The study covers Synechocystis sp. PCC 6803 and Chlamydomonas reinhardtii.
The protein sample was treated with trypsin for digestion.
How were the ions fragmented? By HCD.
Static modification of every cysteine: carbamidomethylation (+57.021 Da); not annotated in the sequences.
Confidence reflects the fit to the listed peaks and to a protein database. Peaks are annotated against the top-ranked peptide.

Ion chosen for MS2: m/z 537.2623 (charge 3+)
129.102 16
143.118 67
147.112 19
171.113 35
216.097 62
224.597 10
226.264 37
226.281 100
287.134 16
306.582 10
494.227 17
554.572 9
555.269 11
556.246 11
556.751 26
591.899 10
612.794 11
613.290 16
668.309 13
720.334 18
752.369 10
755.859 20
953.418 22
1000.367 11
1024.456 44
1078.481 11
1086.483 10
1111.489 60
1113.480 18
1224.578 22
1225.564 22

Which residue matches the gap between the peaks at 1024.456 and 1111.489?
The gap comes to 87.033. The residue that fits is serine (S), residue mass 87.032.

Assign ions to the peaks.
147.112 [y_1+] | 494.227 [y_4+] | 953.418 [y_8+] | 1024.456 [y_9+] | 1111.489 [y_10+] | 556.246 [y_10++] | 1224.578 [y_11+] | 612.794 [y_11++] | 720.334 [y_13++] | 755.859 [y_14++] | 171.113 [b_2+] | 129.102 [y_1-H2O+] | 668.309 [y_12-NH3++] | 143.118 [a_2+] | 216.097 [SQ internal] | 287.134 [ASQ internal] | 613.290 [y_11++ M+1]

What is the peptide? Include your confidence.
1. VASQLSASDKESMEK	high, 99%